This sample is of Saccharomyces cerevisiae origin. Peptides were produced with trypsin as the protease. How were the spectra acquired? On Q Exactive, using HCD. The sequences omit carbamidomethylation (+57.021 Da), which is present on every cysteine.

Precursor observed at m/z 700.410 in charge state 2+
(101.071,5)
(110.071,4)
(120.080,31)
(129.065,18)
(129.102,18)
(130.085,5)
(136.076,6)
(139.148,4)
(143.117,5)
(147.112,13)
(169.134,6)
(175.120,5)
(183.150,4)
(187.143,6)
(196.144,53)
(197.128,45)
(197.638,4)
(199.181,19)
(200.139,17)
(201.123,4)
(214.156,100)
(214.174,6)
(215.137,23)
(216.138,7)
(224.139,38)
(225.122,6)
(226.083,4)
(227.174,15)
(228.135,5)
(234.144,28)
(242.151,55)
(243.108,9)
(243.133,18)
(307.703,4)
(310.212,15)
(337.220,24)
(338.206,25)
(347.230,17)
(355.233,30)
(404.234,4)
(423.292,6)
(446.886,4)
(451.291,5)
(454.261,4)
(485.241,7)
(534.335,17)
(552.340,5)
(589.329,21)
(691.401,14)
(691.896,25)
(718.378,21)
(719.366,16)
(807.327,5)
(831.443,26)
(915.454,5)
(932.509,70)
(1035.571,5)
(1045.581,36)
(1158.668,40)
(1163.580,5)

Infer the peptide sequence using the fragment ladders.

The 2+ precursor at m/z 700.410 corresponds to a neutral mass of 1398.805 Da.

Series: y; read from: C-terminus; start: water plus a proton (19.018):
y1 147.112: +128.094 = K
y2 234.144: +87.032 = S
y3 347.230: +113.086 = L/I
y5 589.329: +242.099 = perhaps N + Q (order unknown)
y6 718.378: +129.049 = E
y7 831.443: +113.065 = L/I
y8 932.509: +101.066 = T
y9 1045.581: +113.072 = L/I
y10 1158.668: +113.087 = L/I
The whole peptide (MH+) lies 241.14 above the last y ion, matching perhaps L/I + Q (order unknown)

The b ions, taken from the N-terminus, build up from a proton (1.007):
b2 242.151: +241.144 = perhaps L/I + Q (order unknown)
b3 355.233: +113.082 = L/I

Together the steps give <gap 241.144>LLTLE<gap 242.099>LSK, with each open stretch written as its mass. I and L are not distinguished.

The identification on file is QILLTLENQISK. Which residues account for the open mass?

QI accounts for the 241.144 gap (calc. 241.143).
NQ accounts for the 242.099 gap (calc. 242.102).
Whole peptide: calculated 1398.808 Da, measured 1398.805.

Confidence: secure, 99%
Peak annotations: y1+ 147.112; y2+ 234.144; y3+ 347.230; y5+ 589.329; y6+ 718.378; y7+ 831.443; y8+ 932.509; y9+ 1045.581; y10+ 1158.668; b2+ 242.151; b3+ 355.233; y1-H2O+ 129.102; y1-NH3+ 130.085; y2-H2O+ 216.138; b2-H2O+ 224.139; b2-NH3+ 225.122; b3-H2O+ 337.220; b3-NH3+ 338.206; b4-NH3+ 451.291; b5-NH3+ 552.340; b9-H2O+ 1035.571; a1+ 101.071; a2+ 214.156; p-H2O++ 691.401; p-NH3++ 691.896; int LT-CO 187.143; int LT-H2O 197.128; int IL-CO 199.181; int IS 201.123; int LT 215.137; int IL 227.174; int NQ 243.108; int LE 243.133